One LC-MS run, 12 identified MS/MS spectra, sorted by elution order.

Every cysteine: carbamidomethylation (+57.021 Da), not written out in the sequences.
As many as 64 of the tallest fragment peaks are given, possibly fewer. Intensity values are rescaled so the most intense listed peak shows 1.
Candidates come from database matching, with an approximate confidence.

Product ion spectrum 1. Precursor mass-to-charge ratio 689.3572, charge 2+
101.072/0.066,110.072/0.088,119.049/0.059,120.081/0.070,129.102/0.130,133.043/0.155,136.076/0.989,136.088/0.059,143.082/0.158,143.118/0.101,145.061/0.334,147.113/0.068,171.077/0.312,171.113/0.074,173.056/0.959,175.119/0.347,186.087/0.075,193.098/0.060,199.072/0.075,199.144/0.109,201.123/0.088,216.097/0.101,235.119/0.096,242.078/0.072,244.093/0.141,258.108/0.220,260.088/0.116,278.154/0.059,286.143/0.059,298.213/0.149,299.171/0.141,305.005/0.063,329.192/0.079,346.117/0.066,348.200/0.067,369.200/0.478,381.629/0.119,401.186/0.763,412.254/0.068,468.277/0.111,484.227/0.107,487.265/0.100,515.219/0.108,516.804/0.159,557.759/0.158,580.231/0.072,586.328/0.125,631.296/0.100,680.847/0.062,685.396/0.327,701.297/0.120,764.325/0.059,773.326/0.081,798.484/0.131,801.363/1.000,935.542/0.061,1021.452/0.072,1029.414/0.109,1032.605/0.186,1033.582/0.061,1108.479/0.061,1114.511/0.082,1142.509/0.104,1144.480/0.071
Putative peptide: ANCPHIVVGTPGR
Confidence: near certain, 99%
Marked peaks:
ion	m/z
y1	175.119
y7	685.396
y10	1032.605
y10^2	516.804
immonium C(cam)	133.043
y8	798.484
y6	586.328
y9^2	468.277
y5	487.265
immonium H	110.072
y3	329.192
b2	186.087
b5	580.231
b3	346.117
precursor-NH3^2	680.847
y9	935.542

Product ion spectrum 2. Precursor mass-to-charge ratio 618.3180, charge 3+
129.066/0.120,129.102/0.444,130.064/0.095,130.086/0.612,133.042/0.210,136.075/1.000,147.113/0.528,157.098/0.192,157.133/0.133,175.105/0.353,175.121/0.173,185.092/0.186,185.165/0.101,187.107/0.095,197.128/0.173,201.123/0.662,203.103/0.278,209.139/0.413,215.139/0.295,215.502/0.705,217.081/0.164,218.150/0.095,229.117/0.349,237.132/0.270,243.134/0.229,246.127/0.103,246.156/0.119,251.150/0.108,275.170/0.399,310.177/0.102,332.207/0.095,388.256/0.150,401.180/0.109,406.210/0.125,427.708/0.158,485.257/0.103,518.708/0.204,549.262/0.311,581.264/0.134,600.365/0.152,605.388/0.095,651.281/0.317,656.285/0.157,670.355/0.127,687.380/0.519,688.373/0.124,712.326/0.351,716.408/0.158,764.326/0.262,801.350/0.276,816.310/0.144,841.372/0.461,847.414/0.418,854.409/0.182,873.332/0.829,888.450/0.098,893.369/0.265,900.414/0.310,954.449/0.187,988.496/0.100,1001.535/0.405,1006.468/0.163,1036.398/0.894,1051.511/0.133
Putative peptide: EIIHLQSGQCGNQIGAK
Confidence: very likely, 90%
Marked peaks:
ion	m/z
y2-NH3	201.123
y1-NH3	130.086
y1	147.113
y7	687.380
y1-H2O	129.102
y8	847.414
y3	275.170
a2	215.139
b2	243.134
immonium C(cam)	133.042
b6-H2O	716.408
y4	388.256
y7-NH3	670.355
internal QSGQ	401.180
y2	218.150
Another precursor seems to contribute: VHDTQYGVIEYSSEAR (3+, m/z 618.63): y1 175.121, y2 246.156, y5 549.262, b5 581.264, y6 712.326, b7 801.350, y7 841.372, y8 954.449

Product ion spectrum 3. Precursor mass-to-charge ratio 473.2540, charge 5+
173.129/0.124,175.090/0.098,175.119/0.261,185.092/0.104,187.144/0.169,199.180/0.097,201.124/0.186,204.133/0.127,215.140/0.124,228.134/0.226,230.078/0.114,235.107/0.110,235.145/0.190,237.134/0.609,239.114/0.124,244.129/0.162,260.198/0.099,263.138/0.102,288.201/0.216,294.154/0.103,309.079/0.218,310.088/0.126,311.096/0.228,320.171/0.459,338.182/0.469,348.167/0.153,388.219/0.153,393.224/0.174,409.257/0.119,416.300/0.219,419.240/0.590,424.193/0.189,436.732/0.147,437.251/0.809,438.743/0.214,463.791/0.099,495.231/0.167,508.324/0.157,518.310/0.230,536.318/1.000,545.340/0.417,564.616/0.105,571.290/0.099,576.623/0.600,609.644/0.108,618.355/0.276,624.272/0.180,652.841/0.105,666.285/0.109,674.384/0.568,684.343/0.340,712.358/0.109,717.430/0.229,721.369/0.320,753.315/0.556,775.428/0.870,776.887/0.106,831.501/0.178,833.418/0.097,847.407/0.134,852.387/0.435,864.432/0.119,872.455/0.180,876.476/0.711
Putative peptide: VHTVVVSAQHAEEVTTEELRK
Confidence: near certain, 99%
Marked peaks:
ion	m/z
b5	536.318
y6	775.428
b4	437.251
y7	876.476
b2	237.134
y15^3	576.623
b4-H2O	419.240
y5	674.384
b3	338.182
b3-H2O	320.171
y4	545.340
y12^2	721.369
b5-H2O	518.310
y3	416.300
y7^2	438.743
internal SAQH	424.193
internal TV	201.124
a5	508.324
y6^2	388.219
internal TV-CO	173.129
internal HT	239.114
a4	409.257
y15^2	864.432
y12-H2O^2	712.358
y16^3	609.644
y13-NH3^2	776.887
y11^2	652.841

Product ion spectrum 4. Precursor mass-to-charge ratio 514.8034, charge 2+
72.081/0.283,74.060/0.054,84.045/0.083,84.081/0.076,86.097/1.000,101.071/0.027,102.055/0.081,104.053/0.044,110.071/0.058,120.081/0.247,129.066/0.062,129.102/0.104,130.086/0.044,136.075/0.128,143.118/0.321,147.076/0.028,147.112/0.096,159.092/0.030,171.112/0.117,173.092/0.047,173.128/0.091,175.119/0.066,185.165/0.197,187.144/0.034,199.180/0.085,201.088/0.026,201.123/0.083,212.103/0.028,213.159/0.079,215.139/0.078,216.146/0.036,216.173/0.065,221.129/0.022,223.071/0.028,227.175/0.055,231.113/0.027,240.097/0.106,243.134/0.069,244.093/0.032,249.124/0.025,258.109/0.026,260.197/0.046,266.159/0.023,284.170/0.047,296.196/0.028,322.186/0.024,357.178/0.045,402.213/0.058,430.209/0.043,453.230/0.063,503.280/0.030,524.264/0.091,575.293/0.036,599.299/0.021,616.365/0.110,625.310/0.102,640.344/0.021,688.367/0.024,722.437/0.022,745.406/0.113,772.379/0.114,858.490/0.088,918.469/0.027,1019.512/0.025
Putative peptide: GLLELNELK
Confidence: very likely, 95%
Marked peaks:
ion	m/z
immonium L/I	86.097
a2	143.118
b2	171.112
y6	745.406
y5	616.365
y1-H2O	129.102
y1	147.112
y7	858.490
immonium E-H2O	84.045
immonium E	102.055
immonium K-NH3	84.081
y2	260.197
internal ELN	357.178
y1-NH3	130.086
y4	503.280

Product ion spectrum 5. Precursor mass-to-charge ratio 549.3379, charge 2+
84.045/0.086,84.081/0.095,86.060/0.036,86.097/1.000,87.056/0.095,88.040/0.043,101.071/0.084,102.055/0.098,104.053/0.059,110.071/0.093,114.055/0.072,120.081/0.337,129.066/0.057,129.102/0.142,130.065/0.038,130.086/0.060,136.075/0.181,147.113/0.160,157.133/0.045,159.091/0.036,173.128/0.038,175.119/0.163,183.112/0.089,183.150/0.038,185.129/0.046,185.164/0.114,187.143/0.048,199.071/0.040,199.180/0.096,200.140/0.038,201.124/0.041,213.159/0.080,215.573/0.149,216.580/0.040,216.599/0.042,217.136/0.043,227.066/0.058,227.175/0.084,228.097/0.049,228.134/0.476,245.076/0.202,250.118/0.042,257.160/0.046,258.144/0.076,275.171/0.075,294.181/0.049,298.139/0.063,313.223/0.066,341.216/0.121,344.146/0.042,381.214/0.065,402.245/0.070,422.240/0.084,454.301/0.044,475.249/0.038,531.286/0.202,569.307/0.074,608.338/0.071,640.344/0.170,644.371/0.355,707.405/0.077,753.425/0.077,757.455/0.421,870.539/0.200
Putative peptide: GAVILLENLR
Confidence: near certain, 98%
Marked peaks:
ion	m/z
immonium L/I	86.097
b3	228.134
y6	757.455
y5	644.371
y4	531.286
y7	870.539
y1	175.119
b4	341.216
internal VI-CO	185.164
immonium E	102.055
internal IL-CO	199.180
immonium N	87.056
immonium E-H2O	84.045
a2	101.071
internal IL	227.175
internal VI	213.159
y3	402.245
a4	313.223
b2	129.066
b5	454.301
a3	200.140

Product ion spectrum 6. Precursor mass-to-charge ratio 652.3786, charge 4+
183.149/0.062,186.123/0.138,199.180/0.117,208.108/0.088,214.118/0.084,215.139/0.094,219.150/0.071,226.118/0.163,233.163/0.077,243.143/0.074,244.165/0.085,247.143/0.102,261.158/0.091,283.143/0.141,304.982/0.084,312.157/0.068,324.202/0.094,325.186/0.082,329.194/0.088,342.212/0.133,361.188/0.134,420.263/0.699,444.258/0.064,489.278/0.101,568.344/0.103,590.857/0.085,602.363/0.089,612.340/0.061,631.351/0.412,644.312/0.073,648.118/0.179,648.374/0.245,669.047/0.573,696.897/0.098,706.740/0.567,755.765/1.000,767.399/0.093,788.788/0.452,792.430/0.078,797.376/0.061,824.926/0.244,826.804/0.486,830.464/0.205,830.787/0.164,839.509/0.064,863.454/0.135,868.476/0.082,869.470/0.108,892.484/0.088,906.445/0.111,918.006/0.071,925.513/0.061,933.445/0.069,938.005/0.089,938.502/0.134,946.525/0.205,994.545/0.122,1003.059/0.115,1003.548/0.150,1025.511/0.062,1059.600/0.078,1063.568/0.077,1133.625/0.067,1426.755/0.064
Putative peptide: KNVFIIGATNRPDIIDGAILRPGR
Confidence: near certain, 99%
Marked peaks:
ion	m/z
y21^3	755.765
y8^2	420.263
y19^3	669.047
y20^3	706.740
y23^3	826.804
y22^3	788.788
y18^3	631.351
y12^2	648.374
y18^2	946.525
precursor-NH3^4	648.118
b2-NH3	226.118
internal NV-CO	186.123
y18-NH3^2+i	938.502
internal NVF	361.188
b3	342.212
y19-NH3^2	994.545
y19^2	1003.059
internal VF	247.143
b4	489.278
y13^2	696.897
b3-H2O	324.202
internal FI	261.158
y18-NH3^2	938.005
b5	602.363
y3	329.194
y11^2	590.857
internal NV	214.118
b3-NH3	325.186
y20^2	1059.600
internal FI-CO	233.163
b2	243.143
y17^2	918.006
internal VF-CO	219.150
b13	1426.755
y8	839.509
y17^3	612.340

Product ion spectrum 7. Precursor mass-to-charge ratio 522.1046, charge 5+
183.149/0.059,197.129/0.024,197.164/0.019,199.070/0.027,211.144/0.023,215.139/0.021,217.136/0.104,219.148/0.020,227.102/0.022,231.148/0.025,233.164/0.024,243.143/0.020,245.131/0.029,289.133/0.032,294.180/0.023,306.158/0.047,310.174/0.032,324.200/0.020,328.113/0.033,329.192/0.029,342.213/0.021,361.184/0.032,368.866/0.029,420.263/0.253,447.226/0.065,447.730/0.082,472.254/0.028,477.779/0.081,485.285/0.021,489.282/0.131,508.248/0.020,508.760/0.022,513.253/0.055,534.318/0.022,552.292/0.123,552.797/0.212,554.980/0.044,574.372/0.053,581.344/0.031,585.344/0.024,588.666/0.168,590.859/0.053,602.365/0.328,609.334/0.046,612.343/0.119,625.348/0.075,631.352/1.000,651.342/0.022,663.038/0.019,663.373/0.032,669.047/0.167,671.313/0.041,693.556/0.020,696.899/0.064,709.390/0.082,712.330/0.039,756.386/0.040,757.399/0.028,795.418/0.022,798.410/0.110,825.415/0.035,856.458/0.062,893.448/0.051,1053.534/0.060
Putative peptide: KNVFIIGATNRPDIIDGAILRPGR
Confidence: near certain, 99%
Marked peaks:
ion	m/z
y18^3	631.352
b5	602.365
y8^2	420.263
y16^3	588.666
y19^3	669.047
b4	489.282
y17^3	612.343
y9^2	477.779
y13^2	696.899
y11^2	590.859
a5	574.372
y15^3	554.980
internal NVF	361.184
y3	329.192
b4-NH3	472.254
b5-NH3	585.344
y10^2	534.318
b3	342.213
b2	243.143
b3-H2O	324.200

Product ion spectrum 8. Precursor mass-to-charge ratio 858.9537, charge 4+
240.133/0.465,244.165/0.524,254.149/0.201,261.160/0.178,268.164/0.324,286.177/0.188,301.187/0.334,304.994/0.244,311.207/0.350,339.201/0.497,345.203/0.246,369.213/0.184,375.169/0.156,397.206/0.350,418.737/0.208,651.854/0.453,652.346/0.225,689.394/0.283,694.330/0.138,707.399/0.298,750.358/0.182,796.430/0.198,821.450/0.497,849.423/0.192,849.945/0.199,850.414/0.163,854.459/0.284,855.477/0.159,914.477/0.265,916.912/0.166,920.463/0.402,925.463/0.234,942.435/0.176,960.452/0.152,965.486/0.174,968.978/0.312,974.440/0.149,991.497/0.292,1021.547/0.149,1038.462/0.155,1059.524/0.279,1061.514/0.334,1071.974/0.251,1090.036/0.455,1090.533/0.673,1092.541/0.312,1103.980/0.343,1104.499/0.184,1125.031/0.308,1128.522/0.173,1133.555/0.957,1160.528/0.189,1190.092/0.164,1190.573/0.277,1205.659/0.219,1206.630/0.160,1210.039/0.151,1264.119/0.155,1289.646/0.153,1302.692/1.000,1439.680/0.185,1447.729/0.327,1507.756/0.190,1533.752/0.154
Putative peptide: TVPAAVPGITFLSGGQSEEEASVNLNAINKHPGK
Confidence: very likely, 90%
Marked peaks:
ion	m/z
y22^2	1133.555
y21^2+i	1090.533
internal VPAA	339.201
internal PAA	240.133
y21^2	1090.036
y3	301.187
y20^2	1061.514
y28^2	1447.729
internal VPA	268.164
y18^2	968.978
y22-NH3^2	1125.031
precursor-H2O^4	854.459
y17^2	925.463
y11	1205.659
internal VPG	254.149
y15^2	796.430
b4	369.213
y28^3	965.486
y23^2	1190.092

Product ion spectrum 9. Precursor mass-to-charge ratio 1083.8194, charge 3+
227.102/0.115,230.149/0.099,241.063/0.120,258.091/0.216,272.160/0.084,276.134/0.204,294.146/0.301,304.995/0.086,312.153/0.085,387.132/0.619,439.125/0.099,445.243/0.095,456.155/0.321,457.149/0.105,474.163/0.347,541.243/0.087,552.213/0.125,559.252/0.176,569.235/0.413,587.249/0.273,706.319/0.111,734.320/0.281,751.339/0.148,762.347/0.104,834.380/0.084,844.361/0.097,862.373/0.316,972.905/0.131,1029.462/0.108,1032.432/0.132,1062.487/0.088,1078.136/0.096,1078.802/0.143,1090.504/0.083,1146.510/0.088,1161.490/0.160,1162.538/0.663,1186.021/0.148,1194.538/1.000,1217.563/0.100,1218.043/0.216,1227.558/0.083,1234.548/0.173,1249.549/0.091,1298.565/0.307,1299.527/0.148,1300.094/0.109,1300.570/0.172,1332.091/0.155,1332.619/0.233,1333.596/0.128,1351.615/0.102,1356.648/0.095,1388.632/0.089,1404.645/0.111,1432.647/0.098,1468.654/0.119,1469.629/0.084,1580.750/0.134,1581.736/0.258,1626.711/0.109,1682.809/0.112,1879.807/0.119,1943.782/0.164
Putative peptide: CP(ox)EALFQPSFLGMESAGIHETCYNSIM(ox)K
Confidence: very likely, 90%
Marked peaks:
ion	m/z
y21^2	1194.538
y21-CH4SO^2	1162.538
b5-H2O	569.235
b4	474.163
b4-H2O	456.155
b7	862.373
y10	1298.565
y2	294.146
b6	734.320
b5	587.249
y2-H2O	276.134
a5	559.252
y10-CH4SO	1234.548
y9	1161.490
y23^2	1332.091
y21-NH3^2	1186.021
y8	1032.432
y12	1468.654
y11^2	706.319
y12-CH4SO	1404.645
y23-CH4SO^2	1300.094
y14	1626.711
y2-CH4SO	230.149
b7-H2O	844.361
precursor-NH3^3	1078.136
internal PSFL	445.243
y22-H2O^2	1249.549
y24^2	1388.632
precursor-CH4SO^3	1062.487
a7	834.380
b26-H2O^2	1469.629

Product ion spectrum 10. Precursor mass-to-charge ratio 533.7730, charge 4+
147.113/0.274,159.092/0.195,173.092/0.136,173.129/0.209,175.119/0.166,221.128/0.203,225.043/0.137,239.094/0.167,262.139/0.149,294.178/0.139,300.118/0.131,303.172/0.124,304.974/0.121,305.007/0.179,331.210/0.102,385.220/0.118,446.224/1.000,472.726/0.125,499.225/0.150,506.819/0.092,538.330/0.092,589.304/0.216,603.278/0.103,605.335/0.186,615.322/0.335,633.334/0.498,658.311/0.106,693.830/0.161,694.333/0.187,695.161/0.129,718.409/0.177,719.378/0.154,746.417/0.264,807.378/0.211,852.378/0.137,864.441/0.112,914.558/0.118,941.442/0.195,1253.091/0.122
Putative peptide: VREFTLAEIEHFVDPSDK
Confidence: near certain, 99%
Marked peaks:
ion	m/z
y4	446.224
b5	633.334
b5-H2O	615.322
y1	147.113
b6	746.417
y7	807.378
y12^2+i	694.333
a5	605.335
y12^2	693.830
y2	262.139
internal DPS	300.118
y8^2	472.726
b3	385.220
y11^2	658.311

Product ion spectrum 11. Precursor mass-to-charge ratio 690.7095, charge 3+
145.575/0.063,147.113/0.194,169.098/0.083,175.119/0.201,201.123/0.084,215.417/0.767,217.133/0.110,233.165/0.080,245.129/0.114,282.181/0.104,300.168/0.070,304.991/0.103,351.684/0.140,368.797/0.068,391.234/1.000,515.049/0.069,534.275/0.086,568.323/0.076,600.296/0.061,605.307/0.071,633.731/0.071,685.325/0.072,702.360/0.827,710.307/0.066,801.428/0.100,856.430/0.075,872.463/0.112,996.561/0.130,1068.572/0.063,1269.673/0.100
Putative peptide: GDVGVLKPTLM(ox)AAVPAIMDR
Confidence: very likely, 90%
Marked peaks:
ion	m/z
y6	702.360
y1	175.119
y6^2	351.684
y8	872.463
internal PAI	282.181
y7	801.428
b13	1269.673
y4	534.275
y6-NH3	685.325
y5	605.307
y2^2	145.575

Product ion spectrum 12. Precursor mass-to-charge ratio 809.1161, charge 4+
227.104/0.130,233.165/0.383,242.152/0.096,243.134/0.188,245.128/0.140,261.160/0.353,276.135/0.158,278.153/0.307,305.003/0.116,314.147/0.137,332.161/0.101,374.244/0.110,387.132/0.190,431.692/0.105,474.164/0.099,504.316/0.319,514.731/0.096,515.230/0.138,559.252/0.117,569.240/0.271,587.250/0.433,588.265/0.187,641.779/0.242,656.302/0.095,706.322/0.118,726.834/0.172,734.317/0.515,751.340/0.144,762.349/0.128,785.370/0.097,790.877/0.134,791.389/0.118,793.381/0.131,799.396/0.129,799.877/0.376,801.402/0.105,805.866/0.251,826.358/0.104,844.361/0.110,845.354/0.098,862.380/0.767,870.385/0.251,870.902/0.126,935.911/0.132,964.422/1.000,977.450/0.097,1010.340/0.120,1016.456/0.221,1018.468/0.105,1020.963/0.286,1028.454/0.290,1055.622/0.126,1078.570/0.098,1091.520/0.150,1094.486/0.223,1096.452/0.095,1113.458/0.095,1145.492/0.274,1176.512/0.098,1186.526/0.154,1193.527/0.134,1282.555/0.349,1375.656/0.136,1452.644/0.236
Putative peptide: CP(ox)EALFQPSFLGMESAGIHETCYNSIMK
Confidence: near certain, 99%
Marked peaks:
ion	m/z
y17^2	964.422
b7	862.380
b6	734.317
b5	587.250
internal LF-CO	233.165
internal LF	261.160
y10	1282.555
y2	278.153
b9-H2O	1028.454
y18^2	1020.963
y9	1145.492
b5-H2O	569.240
y14^2	805.866
y15^2	870.385
y10^2	641.779
y12	1452.644
y19^2	1094.486
y8	1016.456
y12^2	726.834
internal FQ	276.135
y21^2	1186.526
internal PSF-H2O	314.147
b10	1193.527
y16^2	935.911
y13^2	762.349
a6	706.322
a5	559.252
b7-H2O	844.361
internal PSF	332.161
b4	474.164
b10-NH3	1176.512
b7-NH3	845.354
internal AGI	242.152

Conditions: The digesting enzyme was trypsin. Measured on Q Exactive HF-X (HCD).